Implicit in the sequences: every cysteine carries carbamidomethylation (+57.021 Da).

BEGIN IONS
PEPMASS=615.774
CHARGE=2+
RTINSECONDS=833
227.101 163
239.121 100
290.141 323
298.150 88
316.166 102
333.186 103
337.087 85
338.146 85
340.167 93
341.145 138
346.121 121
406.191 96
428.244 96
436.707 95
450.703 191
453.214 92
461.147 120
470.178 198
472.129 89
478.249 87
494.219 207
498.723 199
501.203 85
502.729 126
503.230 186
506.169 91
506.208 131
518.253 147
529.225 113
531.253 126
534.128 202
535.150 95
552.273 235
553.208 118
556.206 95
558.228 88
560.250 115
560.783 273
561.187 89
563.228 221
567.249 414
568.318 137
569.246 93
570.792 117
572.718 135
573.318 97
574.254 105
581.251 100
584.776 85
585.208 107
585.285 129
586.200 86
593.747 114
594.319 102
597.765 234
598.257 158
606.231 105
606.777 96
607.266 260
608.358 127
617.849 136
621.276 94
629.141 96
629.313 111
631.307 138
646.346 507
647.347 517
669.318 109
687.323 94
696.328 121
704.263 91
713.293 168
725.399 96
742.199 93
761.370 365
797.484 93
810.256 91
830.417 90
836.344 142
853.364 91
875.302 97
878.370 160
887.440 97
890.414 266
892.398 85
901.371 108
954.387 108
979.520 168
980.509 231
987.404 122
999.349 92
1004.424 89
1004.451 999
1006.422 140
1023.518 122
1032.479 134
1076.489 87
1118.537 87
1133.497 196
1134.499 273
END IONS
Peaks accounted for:
b2: 227.10
y2: 290.14
b3: 341.15
y7-18^2: 436.71
b4: 470.18
y8-17^2: 494.22
y8^2: 502.73
y4: 518.25
y9^2: 567.25
b5: 585.21
prec-18^2: 606.78
prec-17^2: 607.27
y5-17: 629.31
y5: 646.35
b6: 713.29
y6: 761.37
y7: 890.41
y8: 1004.45
y9: 1133.50
y9+i: 1134.50
First choice: PENEDKVEDR [confident]
Elemental formula: C49H79N15O22; Intensity explained: 34%; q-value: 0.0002; Cleavage: one end was not made by the enzyme; Stretches of unproven order: V7-E8, D9-R10

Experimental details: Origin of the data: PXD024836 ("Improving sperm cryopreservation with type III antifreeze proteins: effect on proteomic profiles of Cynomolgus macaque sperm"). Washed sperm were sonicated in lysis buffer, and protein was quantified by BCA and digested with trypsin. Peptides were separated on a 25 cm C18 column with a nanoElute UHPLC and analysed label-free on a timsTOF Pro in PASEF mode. Experimental condition: organism: Macaca fascicularis; material: sperm. The protein sample was treated with trypsin for digestion. The instrument used was timsTOF Pro.